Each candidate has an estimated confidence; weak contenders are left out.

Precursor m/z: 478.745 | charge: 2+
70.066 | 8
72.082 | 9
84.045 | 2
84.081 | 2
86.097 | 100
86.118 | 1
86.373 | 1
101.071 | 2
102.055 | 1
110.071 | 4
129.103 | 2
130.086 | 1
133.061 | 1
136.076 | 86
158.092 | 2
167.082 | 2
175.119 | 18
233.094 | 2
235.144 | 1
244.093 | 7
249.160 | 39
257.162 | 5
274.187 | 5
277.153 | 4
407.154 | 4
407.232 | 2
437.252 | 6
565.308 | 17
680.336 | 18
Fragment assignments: 175.119 [y1 +R] | 274.187 [y2 +V] | 437.252 [y3 +Y] | 565.308 [y4 +Q] | 680.336 [y5 +D] | 277.153 [b2 +LY] | 158.092 [y1-NH3] | 257.162 [y2-NH3] | 249.160 [a2] | 244.093 [internal-DQ] | 407.154 [internal-YDQ] | 72.082 [imm(V)] | 84.045 [imm(Q-NH3)] | 86.097 [imm(L/I)] | 101.071 [imm(Q)] | 136.076 [imm(Y)]
Ranked matches:
1) LYDQYVR | 99%
PTMs: none
Molecular formula: C44H65N11O13
Calculated mass: 955.4763 Da
Intensity explained: 92%
Backbone bonds with an ion: 5 of 6
Precursor neutral mass: 955.475 Da

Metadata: The protease used was trypsin. For these measurements the instrument was Q Exactive.